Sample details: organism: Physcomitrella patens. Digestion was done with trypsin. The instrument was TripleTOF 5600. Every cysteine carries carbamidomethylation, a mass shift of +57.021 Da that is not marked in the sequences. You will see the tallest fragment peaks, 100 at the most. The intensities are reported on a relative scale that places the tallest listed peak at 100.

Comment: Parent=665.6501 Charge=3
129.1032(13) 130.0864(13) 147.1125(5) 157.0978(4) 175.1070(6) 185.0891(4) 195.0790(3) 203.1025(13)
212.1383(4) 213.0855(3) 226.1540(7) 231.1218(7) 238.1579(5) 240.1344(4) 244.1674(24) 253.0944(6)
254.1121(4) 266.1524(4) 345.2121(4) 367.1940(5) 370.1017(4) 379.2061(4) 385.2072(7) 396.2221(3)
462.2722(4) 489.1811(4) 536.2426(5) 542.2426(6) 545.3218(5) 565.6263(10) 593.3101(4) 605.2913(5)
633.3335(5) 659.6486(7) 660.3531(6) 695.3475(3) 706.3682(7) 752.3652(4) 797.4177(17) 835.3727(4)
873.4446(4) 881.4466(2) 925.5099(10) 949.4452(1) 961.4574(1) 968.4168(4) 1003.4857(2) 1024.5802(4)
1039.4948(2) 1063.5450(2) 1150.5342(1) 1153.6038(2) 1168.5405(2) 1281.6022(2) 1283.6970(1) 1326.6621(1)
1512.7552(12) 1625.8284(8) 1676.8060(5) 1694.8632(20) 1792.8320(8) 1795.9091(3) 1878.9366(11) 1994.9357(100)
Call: TTS[+79.9663]LTEEEVKHDLSTPK (0.90)
Formula: C81H136N21O35P; Bonds covered: 13 of 16; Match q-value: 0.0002; Observed mass: 1993.928 Da; Residues the ladder does not order: L13-S14
Annotation:
129.1032  y1-H2O
130.0864  y1-NH3
147.1125  y1
175.1070  a2
185.0891  b2-H2O
203.1025  b2
226.1540  y2-H2O
244.1674  y2
253.0944  internal HD
345.2121  y3
370.1017  b3
385.2072  b4-H3PO4
489.1811  internal TEEE
545.3218  y5
659.6486  prec-H2O³⁺
660.3531  y6
706.3682  y12²⁺
797.4177  y7
925.5099  y8
1024.5802  y9
1153.6038  y10
1512.7552  y13
1625.8284  y14
1694.8632  y15-H3PO4
1792.8320  y15
1795.9091  y16-H3PO4
1994.9357  prec